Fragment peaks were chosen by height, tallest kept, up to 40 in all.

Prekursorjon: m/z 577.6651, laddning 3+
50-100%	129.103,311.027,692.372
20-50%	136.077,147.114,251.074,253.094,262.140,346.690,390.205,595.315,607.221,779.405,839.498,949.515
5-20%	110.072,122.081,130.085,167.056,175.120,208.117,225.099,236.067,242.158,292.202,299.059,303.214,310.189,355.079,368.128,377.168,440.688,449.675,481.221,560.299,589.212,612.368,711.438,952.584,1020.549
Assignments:
136.077: imm Y
175.120: y1+
208.117: y3-NH3++
303.214: y2+
346.690: y5++
390.205: y6++
595.315: y4+
612.368: b5+
692.372: y5+
711.438: b6+
779.405: y6+
839.498: b8+
949.515: y8+
952.584: b9+
1020.549: y9+
Peptide call: KIIQEVAGLSPYEKR
How sure: 99%
Close rivals: -
Theoretical neutral mass: 1729.9727 Da | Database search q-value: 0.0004 | Observed mass: 1729.973 Da | Order not shown by the fragments: K1-E5, Y12-E13

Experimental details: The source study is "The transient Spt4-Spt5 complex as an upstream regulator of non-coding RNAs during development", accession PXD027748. The sample was obtained from Paramecium tetraurelia. The study examines the role of the Spt4-Spt5 elongation complex in germline non-coding transcription during meiosis in Paramecium tetraurelia. Cells expressing 3xFLAG-tagged Spt4mB or Spt5m, and control cells, were harvested at the start of the sexual cycle, and anti-FLAG pull-downs were analysed by mass spectrometry to identify interacting proteins. Conditions of this sample: material: whole-cell extract; time: beginning of sexual cycle (meiosis); medium: WGP medium, then starved; extract: anti-FLAG immunoprecipitate. The peptides result from digestion with trypsin. Recorded on Q Exactive.